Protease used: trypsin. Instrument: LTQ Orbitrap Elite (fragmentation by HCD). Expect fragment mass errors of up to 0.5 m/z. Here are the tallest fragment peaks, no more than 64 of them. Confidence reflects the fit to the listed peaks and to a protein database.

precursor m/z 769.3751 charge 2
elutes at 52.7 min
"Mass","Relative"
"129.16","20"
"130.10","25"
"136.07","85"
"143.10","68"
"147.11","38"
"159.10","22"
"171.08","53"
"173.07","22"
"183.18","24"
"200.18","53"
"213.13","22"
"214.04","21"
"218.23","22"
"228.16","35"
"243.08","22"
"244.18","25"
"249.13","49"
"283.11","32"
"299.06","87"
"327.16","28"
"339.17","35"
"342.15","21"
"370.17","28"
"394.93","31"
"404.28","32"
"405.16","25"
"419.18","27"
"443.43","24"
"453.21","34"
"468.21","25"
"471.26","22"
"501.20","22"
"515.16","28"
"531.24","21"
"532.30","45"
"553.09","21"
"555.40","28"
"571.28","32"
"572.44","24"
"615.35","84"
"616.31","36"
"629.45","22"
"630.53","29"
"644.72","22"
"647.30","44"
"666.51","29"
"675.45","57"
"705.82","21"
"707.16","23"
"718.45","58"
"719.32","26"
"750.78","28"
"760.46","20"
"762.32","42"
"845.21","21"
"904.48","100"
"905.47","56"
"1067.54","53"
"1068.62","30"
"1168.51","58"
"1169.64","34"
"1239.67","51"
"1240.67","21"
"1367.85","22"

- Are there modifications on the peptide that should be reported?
  No, none.

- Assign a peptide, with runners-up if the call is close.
  AVQATYWADQWAK
Reliability: 99%

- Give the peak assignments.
  129.16 is y1-H2O; 130.10 is y1-NH3; 136.07 is Y immonium; 143.10 is a2; 147.11 is y1; 159.10 is W immonium; 171.08 is b2; 200.18 is y2-H2O; 218.23 is y2; 299.06 is b3; 342.15 is a4; 370.17 is b4; 404.28 is y3; 453.21 is b5-H2O or y7(2+); 471.26 is b5; 532.30 is y4; 647.30 is y5; 718.45 is y6; 719.32 is y6 iso1; 760.46 is precursor-H2O(2+); 904.48 is y7; 905.47 is y7 iso1; 1067.54 is y8; 1068.62 is y8 iso1; 1168.51 is y9; 1169.64 is y9 iso1; 1239.67 is y10; 1240.67 is y10 iso1

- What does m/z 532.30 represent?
  Assignment for m/z 532.30: y4, i.e. the last 4 residues (QWAK), charge 1+.

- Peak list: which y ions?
  y1, y2, y3, y4, y5, y6, y7, y8, y9 and y10.